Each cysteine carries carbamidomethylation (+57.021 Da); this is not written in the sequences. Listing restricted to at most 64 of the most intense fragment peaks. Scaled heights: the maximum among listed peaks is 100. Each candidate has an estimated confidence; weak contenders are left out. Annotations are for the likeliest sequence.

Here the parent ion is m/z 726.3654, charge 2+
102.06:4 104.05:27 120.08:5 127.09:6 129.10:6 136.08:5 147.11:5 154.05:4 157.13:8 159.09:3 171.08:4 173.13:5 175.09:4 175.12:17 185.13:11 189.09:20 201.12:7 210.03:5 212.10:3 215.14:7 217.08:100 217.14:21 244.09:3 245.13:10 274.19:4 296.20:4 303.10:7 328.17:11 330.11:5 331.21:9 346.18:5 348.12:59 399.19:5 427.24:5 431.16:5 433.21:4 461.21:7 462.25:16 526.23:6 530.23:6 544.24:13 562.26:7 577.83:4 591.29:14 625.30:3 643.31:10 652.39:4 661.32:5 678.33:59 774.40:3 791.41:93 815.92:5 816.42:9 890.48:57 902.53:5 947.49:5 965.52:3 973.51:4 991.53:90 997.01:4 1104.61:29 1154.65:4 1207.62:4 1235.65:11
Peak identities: imm. E = 102.06, imm. M = 104.05, internal TV-CO = 173.13, y1 = 175.12, a2 = 189.09, internal TV = 201.12, internal LT = 215.14, b2 = 217.08, internal ML-CO = 217.14, internal ML = 245.13, y2 = 274.19, internal MLT-H2O = 328.17, b3-H2O = 330.11, y3 = 331.21, internal MLT = 346.18, b3 = 348.12, a4 = 433.21, b4 = 461.21, y4 = 462.25, b5-H2O = 544.24, b5 = 562.26, y5 = 591.29, b6-H2O = 643.31, b6 = 661.32, y6 = 678.33, b7 = 774.40, y7 = 791.41, y8 = 890.48, y9-H2O = 973.51, y9 = 991.53, y10 = 1104.61, y11 = 1235.65
Possible identities:
- SEMLTVLSEMGVR (0.99)
Mods: none
Elemental formula: C60H106N16O21S2
Monoisotopic mass: 1450.7160 Da
Bonds covered: 11 of 12
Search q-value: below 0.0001
Stretches of unproven order: S1-E2

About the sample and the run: Cleavage enzyme: trypsin. The instrument was Q Exactive.